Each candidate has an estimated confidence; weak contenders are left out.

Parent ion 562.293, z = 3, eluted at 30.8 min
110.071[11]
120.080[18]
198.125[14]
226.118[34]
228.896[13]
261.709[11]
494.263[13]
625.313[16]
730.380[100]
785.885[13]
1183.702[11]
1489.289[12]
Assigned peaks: 494.263 y8 2+, 625.313 y10 2+ +FD, 730.380 y12 2+ +PI, 226.118 b2 +PQ, 785.885 y13-NH3 2+, 198.125 a2, 120.080 Imm-F
Call: PQPIFDEIGDLRER (prob. 60%)
Observed mass: 1683.857 Da

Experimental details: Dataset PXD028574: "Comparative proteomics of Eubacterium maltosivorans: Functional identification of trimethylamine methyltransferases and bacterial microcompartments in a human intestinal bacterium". Sample organism: Eubacterium maltosivorans. Sample details: material: cells; medium: basal medium with 2.5 g/L peptone and 2.5 g/L yeast extract; treatment: betaine; dose: 20 mM; time: late exponential phase. The protein sample was treated with trypsin for digestion. Recorded with HCD fragmentation (instrument: Orbitrap Exploris 480).